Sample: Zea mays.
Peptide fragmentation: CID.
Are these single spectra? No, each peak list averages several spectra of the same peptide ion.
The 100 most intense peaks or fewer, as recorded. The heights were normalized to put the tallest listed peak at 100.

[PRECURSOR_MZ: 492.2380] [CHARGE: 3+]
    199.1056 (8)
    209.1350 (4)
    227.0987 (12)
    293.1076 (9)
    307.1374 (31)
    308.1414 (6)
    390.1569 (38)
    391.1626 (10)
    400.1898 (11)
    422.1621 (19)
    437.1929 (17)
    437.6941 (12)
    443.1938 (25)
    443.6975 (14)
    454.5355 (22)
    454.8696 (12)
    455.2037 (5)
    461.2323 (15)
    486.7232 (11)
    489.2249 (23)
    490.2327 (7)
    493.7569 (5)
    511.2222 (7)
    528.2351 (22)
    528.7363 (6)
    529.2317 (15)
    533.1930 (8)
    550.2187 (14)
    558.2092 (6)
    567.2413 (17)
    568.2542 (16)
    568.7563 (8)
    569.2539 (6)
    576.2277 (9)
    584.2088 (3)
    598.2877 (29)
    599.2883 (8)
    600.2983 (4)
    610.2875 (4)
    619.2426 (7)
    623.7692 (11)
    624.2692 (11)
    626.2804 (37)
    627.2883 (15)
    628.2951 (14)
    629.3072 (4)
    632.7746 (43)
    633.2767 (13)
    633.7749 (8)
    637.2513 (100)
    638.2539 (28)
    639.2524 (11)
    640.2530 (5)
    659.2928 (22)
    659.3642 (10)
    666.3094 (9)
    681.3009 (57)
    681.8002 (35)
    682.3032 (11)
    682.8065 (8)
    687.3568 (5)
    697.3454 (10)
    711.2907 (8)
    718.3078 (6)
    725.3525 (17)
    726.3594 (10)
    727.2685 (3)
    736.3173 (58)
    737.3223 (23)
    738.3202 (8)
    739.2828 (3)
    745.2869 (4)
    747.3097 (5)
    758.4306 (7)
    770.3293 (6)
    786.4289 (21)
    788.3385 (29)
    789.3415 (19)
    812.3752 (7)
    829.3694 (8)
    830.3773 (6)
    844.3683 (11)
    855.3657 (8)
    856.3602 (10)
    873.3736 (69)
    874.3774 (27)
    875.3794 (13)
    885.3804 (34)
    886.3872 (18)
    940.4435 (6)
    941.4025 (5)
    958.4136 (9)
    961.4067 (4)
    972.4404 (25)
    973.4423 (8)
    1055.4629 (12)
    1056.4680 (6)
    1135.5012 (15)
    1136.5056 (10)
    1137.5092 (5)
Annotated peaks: 199.11 -> PE-CO internal | 227.10 -> PE internal | 293.11 -> EY internal | 307.14 -> y2 | 308.14 -> y2 iso1 | 390.16 -> PEY internal | 391.16 -> PEY internal iso1 | 400.19 -> YVH internal | 422.16 -> y3 | 437.19 -> y7 2+ | 437.69 -> y7 2+ iso1 | 454.54 -> y11 3+ | 454.87 -> y11 3+ iso1 | 455.20 -> y11 3+ iso2 | 486.72 -> y8 2+ | 489.22 -> PEYV internal | 490.23 -> PEYV internal iso1 | 529.23 -> EYVH internal | 533.19 -> y4-NH3 | 550.22 -> y4 | 568.25 -> y9 2+ | 568.76 -> y9 2+ iso1 | 569.25 -> y9 2+ iso2 | 619.24 -> y5-H2O | 623.77 -> y10-H2O 2+ | 624.27 -> y10-H2O 2+ iso1 | 626.28 -> PEYVH internal | 627.29 -> PEYVH internal iso1 | 632.77 -> y10 2+ | 633.28 -> y10 2+ iso1 | 633.77 -> y10 2+ iso2 | 637.25 -> y5 | 638.25 -> y5 iso1 | 639.25 -> y5 iso2 | 640.25 -> y5 iso3 | 681.30 -> y11 2+ | 681.80 -> y11 2+ iso1 | 682.30 -> y11 2+ iso2 | 682.81 -> y11 2+ iso3 | 718.31 -> y6-H2O | 725.35 -> PEYVHV internal | 726.36 -> PEYVHV internal iso1 | 736.32 -> y6 | 737.32 -> y6 iso1 | 738.32 -> y6 iso2 | 855.37 -> y7-H2O | 873.37 -> y7 | 874.38 -> y7 iso1 | 875.38 -> y7 iso2 | 972.44 -> y8 | 973.44 -> y8 iso1 | 1135.50 -> y9 | 1136.51 -> y9 iso1 | 1137.51 -> y9 iso2
Putative peptide: IPEYVHVSQDC[Carbamidomethyl]K (99%)
Modifications: carbamidomethylation on C11
Elemental formula: C64H99N17O21S
Monoisotopic mass: 1473.6922 Da
Matched intensity: 67%
Bonds covered: 10 of 11
Order taken from the database: C11-K12